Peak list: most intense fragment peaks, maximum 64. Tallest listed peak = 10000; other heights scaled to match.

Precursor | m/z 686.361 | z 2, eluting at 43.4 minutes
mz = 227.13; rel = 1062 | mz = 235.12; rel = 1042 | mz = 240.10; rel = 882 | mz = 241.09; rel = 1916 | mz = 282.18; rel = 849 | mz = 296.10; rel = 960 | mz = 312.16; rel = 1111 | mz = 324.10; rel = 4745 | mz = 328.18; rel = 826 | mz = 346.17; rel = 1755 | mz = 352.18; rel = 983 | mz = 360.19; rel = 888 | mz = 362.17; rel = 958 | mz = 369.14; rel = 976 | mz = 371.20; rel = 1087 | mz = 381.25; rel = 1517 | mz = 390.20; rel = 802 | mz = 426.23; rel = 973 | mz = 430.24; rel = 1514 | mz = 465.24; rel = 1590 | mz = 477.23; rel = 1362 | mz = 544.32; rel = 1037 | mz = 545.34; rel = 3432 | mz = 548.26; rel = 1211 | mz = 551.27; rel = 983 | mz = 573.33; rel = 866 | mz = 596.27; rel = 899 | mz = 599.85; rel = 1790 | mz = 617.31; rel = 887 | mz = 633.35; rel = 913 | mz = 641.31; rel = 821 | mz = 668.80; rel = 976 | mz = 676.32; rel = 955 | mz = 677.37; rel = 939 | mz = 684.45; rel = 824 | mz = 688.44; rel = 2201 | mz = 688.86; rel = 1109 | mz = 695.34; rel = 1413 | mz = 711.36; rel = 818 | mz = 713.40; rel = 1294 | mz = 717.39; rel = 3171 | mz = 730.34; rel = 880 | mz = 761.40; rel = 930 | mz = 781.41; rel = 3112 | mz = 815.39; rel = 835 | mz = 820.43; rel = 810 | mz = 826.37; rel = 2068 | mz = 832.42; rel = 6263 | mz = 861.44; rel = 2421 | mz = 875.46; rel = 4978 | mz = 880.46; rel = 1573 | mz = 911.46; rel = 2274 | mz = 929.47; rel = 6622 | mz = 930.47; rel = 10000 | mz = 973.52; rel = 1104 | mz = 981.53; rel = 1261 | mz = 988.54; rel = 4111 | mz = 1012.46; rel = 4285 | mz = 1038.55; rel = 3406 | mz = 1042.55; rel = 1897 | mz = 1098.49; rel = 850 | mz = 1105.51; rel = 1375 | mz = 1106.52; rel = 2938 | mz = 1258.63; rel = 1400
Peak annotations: 781.41 is y7; 981.53 is y9; 1038.55 is y10; 1258.63 is y12
Ranking:
#1 IGYGTVSEALAYK (0.90)
PTMs: none | Formula: C63H98N14O20 | Explained intensity: 8% | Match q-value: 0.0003

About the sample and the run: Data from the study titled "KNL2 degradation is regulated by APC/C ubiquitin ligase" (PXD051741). Sample species: Arabidopsis thaliana. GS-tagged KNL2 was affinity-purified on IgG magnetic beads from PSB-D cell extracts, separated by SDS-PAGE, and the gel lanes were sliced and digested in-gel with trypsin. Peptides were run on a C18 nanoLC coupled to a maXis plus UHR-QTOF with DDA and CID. Sample details: extract: IgG bead affinity purification, in-gel tryptic digest. Protein digestion was performed with trypsin. Source instrument: maXis.